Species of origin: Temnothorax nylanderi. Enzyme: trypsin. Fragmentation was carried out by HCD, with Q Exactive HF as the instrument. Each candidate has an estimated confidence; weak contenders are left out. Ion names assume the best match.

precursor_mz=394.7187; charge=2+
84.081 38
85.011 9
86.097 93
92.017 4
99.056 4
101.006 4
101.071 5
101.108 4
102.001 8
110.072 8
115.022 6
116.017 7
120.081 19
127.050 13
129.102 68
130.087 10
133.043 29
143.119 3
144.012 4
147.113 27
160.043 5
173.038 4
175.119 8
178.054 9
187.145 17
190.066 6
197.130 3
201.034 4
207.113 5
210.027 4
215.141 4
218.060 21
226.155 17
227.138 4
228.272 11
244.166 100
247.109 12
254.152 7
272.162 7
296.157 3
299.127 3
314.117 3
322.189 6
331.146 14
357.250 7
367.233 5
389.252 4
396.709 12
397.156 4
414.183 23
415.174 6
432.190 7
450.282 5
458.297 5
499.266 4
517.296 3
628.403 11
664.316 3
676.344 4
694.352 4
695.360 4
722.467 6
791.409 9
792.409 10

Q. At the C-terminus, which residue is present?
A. K, lysine.

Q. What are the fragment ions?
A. [(147.113, "y1"), (244.166, "y2"), (357.250, "y3"), (458.297, "y4"), (628.403, "y6"), (218.060, "b2"), (331.146, "b3"), (432.190, "b4"), (129.102, "y1-H2O"), (130.087, "y1-NH3"), (226.155, "y2-H2O"), (227.138, "y2-NH3"), (414.183, "b4-H2O"), (133.043, "a1"), (190.066, "a2"), (187.145, "int. LT-CO"), (197.130, "int. LT-H2O"), (215.141, "int. LT"), (254.152, "int. GLT-H2O"), (272.162, "int. GLT"), (84.081, "immonium K-NH3"), (86.097, "immonium L/I"), (101.108, "immonium K")]

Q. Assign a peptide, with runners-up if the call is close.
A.
1. C[Carbamidomethyl]GLTIPK 90%

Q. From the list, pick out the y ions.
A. y1, y2, y3, y4 and y6.

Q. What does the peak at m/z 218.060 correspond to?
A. m/z 218.060 is labelled b2, which refers to the first 2 residues (CG), charge 1+.